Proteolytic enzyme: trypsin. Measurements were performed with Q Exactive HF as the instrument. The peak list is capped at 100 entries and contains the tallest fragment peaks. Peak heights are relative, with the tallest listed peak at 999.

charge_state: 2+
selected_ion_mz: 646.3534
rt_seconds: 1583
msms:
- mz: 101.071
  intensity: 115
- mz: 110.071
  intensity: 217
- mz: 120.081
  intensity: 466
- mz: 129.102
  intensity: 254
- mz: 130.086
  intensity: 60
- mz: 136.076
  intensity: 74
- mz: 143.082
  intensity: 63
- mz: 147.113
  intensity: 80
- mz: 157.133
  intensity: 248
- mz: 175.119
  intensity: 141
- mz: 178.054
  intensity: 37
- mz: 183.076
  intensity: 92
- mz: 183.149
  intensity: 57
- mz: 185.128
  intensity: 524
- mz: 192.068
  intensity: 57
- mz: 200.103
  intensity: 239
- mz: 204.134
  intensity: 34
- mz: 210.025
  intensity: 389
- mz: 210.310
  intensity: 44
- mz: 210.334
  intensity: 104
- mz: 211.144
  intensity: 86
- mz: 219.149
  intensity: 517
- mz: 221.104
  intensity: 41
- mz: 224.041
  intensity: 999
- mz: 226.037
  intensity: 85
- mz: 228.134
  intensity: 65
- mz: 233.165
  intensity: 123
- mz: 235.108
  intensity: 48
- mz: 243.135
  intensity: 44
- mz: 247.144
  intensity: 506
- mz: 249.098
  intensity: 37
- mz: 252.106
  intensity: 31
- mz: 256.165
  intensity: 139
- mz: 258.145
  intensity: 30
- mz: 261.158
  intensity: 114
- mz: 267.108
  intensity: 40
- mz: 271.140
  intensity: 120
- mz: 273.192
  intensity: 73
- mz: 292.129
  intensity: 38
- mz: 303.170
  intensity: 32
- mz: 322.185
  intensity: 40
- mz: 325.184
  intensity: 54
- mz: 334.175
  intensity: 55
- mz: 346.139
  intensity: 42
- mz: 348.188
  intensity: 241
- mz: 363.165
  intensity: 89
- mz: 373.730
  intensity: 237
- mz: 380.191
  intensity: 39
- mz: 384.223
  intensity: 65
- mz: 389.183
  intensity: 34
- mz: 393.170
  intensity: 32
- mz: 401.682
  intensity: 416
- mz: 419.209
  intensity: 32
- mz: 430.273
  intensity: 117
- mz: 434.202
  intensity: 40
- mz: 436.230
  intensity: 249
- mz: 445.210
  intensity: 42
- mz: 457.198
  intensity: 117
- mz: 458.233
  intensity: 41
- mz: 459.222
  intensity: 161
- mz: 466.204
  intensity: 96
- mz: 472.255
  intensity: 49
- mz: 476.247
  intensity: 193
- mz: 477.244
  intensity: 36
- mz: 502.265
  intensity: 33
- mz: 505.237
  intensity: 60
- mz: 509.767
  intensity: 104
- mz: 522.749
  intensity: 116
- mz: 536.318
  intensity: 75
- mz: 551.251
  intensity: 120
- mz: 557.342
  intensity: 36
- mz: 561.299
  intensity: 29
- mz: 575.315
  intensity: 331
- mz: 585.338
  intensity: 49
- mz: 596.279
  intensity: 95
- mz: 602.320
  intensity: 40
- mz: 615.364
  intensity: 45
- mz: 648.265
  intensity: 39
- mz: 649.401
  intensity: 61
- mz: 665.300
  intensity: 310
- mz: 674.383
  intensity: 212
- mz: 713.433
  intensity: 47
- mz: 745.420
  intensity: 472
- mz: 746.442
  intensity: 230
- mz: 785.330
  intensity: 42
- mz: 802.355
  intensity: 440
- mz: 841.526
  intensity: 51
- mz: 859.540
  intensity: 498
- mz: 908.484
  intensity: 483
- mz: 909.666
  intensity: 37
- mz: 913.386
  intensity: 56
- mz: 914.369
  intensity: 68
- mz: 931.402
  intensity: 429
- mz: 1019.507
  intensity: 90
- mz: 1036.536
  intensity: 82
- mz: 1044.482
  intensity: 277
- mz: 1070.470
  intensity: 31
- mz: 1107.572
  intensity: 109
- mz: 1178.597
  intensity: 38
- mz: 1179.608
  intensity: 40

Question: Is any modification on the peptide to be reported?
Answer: No, none to report.

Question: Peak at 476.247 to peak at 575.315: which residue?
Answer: Difference 99.068, in line with valine (V) (residue mass 99.068).

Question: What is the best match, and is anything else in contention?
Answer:
  IAAQYAVVQSGGK	99%

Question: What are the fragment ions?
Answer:
b2: 185.128
y9: 908.484
y8: 745.420
y6: 575.315
y1-H2O: 129.102
a2: 157.133
y4: 348.188
y7: 674.383
y5: 476.247
y5-NH3: 459.222
b3: 256.165
int. AAQ: 271.140
Imm-Q: 101.071
y3: 261.158
y11: 1107.572
y10-H2O^2: 509.767
y10-NH3: 1019.507
int. AQY: 363.165
y10: 1036.536
y1: 147.113
Imm-Y: 136.076
b4: 384.223
y1-NH3: 130.086
int. YAV: 334.175
y5-H2O: 458.233
int. AAQY: 434.202
y2: 204.134

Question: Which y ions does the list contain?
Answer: y1, y2, y3, y4, y5, y6, y7, y8, y9, y10 and y11.

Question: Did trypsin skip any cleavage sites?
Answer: None present.